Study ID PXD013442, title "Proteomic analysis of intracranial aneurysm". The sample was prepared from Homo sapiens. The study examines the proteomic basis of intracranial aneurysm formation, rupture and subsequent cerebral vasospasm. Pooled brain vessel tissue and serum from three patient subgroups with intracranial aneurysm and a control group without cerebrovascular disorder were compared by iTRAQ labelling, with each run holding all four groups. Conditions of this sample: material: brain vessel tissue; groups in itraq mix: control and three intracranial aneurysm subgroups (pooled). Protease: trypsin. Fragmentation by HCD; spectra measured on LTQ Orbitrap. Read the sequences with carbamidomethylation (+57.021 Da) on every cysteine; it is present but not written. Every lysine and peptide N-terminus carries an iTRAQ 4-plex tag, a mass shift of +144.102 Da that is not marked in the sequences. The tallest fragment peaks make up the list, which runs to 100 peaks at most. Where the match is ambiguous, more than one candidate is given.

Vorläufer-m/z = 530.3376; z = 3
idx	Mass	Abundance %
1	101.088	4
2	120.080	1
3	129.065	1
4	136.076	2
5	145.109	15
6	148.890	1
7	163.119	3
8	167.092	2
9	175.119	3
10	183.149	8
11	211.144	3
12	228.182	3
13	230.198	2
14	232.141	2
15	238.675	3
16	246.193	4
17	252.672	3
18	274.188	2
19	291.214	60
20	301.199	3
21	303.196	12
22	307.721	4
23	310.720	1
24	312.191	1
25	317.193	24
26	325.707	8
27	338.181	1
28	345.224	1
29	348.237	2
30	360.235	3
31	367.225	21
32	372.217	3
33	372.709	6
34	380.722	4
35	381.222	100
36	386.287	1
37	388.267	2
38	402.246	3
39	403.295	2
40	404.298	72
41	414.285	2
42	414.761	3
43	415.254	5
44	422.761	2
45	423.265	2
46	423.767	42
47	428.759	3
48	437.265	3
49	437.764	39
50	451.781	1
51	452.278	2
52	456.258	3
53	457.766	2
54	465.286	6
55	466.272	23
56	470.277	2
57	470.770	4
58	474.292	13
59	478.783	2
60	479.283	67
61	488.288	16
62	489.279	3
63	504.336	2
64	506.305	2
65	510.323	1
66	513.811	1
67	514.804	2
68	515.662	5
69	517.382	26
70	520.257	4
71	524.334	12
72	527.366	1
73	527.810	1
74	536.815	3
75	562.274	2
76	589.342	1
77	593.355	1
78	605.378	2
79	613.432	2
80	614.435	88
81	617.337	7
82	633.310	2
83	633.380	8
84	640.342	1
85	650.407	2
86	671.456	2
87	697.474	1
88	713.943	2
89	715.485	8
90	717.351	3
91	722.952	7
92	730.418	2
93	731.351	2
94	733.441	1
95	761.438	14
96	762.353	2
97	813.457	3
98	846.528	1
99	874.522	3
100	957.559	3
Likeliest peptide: SKEQLTPLIK (99%)
Modified residues: only the fixed ones
Calculated mass: 1587.9925 Da
Mass error: -1.0 ppm
Cleavages seen: 9 of 9
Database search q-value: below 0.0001
Neutral mass: 1587.991 Da
Order not shown by the fragments: none
Marked peaks:
291.214,y1+ +K
404.298,y2+ +I
517.382,y3+ +L
614.435,y4+ +P
307.721,y4++
715.485,y5+ +T
232.141,b1+ +S
504.336,b2+ +K
252.672,b2++
633.380,b3+ +E
317.193,b3++
761.438,b4+ +Q
381.222,b4++
874.522,b5+ +L
437.764,b5++
488.288,b6++ +T
536.815,b7++ +P
593.355,b8++ +L
274.188,y1-NH3+
386.287,y2-H2O+
697.474,y5-H2O+
372.217,b4-H2O++
372.709,b4-NH3++
428.759,b5-H2O++
957.559,b6-H2O+
479.283,b6-H2O++
527.810,b7-H2O++
733.441,a4+
846.528,a5+
524.334,precursor-H2O+++
183.149,internal-PL-CO
211.144,internal-PL
312.191,internal-LTP
402.246,internal-KE
145.109,intact tag